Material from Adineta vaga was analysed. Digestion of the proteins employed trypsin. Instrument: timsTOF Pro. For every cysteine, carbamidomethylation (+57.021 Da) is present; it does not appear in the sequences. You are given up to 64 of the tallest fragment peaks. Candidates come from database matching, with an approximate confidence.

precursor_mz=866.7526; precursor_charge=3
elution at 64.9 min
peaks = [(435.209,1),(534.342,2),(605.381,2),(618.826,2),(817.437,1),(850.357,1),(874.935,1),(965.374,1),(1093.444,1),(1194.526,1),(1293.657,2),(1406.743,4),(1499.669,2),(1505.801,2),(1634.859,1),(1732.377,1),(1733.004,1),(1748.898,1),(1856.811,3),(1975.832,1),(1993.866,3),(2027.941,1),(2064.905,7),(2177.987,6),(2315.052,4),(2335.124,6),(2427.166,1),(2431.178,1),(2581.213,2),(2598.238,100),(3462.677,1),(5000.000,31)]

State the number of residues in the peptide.
Residues: 22.

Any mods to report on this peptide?
Modifications to report: none.

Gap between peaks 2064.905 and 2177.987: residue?
The distance between the peaks is 113.082, which fits the residue mass of leucine or isoleucine (L/I), 113.084.

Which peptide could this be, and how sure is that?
{"GLLHIAHPMEHGIVQDWNDMER": 0.99}

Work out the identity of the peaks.
435.209 [y3] | 534.342 [b5] | 605.381 [b6] | 618.826 [b11²⁺] | 817.437 [b15²⁺] | 850.357 [y6] | 965.374 [y7] | 1093.444 [y8] | 1293.657 [b12] | 1406.743 [b13] | 1499.669 [y12] | 1505.801 [b14] | 1748.898 [b16] | 1856.811 [y15] | 1975.832 [y16-H2O] | 1993.866 [y16] | 2064.905 [y17] | 2177.987 [y18] | 2315.052 [y19] | 2598.238 [parent]

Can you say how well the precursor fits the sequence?
Theoretical m/z 866.7495; mass error +3.5 ppm.

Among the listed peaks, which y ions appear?
y3, y6, y7, y8, y12, y15, y16, y17, y18 and y19.